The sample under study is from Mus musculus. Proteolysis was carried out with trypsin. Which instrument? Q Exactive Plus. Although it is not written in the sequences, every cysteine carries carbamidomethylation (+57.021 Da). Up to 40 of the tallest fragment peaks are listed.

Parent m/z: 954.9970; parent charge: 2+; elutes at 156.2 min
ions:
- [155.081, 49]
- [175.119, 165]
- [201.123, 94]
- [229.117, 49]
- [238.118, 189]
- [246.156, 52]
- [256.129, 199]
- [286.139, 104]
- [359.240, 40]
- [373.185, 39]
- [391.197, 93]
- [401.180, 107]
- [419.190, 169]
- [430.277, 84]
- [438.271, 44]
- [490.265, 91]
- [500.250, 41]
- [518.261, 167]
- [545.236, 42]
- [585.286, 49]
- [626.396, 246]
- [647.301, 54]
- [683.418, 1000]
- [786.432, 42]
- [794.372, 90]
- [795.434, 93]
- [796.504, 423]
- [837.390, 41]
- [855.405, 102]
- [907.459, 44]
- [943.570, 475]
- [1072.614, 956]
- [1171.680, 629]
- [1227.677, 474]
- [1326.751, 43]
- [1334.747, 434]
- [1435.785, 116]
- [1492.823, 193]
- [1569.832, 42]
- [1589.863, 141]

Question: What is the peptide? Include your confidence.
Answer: GDFPGTYVEFLGPVALAR (firm)

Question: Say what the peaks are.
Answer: 175.119 is y1+, 246.156 is y2+, 359.240 is y3+, 430.277 is y4+, 626.396 is y6+, 683.418 is y7+, 796.504 is y8+, 943.570 is y9+, 1072.614 is y10+, 1171.680 is y11+, 1334.747 is y12+, 1435.785 is y13+, 1492.823 is y14+, 1589.863 is y15+, 795.434 is y15++, 786.432 is y15-H2O++, 155.081 is PG internal, 201.123 is VE-CO internal, 229.117 is VE internal, 238.118 is PGT-H2O internal, 256.129 is PGT internal, 419.190 is PGTY internal, 518.261 is PGTYV internal, 647.301 is PGTYVE internal

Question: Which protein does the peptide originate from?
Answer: Phosphatidylinositol 3-kinase regulatory subunit beta (Pik3r2, O08908), residues 68 to 85.

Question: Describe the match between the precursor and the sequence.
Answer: The computed m/z is 954.9964; the error is therefore +0.7 ppm.

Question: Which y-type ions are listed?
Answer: y1, y2, y3, y4, y6, y7, y8, y9, y10, y11, y12, y13, y14 and y15.